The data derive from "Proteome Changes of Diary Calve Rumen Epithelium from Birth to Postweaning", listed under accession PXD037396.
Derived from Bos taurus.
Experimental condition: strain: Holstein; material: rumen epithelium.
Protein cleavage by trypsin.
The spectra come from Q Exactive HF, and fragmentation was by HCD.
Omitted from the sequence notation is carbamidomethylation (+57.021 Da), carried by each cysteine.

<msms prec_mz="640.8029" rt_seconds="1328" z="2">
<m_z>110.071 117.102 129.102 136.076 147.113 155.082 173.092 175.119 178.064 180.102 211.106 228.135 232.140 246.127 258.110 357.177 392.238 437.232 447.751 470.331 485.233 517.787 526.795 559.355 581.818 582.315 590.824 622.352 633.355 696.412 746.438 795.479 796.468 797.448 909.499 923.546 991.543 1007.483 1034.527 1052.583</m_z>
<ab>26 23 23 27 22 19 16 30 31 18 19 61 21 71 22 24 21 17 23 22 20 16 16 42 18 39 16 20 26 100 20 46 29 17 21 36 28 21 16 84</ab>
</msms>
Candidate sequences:
#1 CIMGQDGTTLGK	weak
Neutral mass: 1279.591 Da
Matched peaks:
129.102: y1-H2O
147.113: y1
246.127: a2
1007.483: y10